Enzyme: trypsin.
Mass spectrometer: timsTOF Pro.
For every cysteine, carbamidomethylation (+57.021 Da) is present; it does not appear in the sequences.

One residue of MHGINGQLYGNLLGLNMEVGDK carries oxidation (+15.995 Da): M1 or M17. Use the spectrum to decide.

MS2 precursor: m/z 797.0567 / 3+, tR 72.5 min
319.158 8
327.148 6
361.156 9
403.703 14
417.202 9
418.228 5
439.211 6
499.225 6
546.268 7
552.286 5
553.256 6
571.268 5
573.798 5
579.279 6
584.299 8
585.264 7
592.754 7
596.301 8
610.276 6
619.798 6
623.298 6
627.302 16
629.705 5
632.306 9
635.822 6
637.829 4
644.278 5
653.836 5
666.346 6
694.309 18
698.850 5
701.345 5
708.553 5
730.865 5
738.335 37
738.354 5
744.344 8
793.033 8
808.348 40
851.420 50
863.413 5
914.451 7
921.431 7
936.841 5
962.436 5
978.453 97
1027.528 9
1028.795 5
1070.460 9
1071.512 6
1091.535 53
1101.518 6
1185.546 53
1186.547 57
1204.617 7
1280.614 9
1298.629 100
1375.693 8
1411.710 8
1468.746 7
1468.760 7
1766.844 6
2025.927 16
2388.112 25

The modification sits at M17, so the peptide is MHGINGQLYGNLLGLNM(ox)EVGDK. A modification at M17 accounts for y9 at 978.453, b11 at 1185.546 and b12 at 1298.629, whereas one at M1 does not.

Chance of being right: 0.99
Fragment ions:
  1298.629 b12
  978.453 y9
  1186.547 b11 13C
  1185.546 b11
  1091.535 y10
  851.420 b8
  808.348 y7
  738.335 b7
  694.309 y6
  361.156 b7-NH3²⁺
  417.202 b8-H2O²⁺
  1280.614 b12-H2O
  319.158 y3
  1411.710 b13
  1375.693 y13
  546.268 y10²⁺
  921.431 y8
  1204.617 y11
  1468.746 b14
  914.451 y9-CH4SO
  439.211 b4
  499.225 b9-NH3²⁺
  553.256 b5
  1071.512 b10
  610.276 b6
  418.228 y4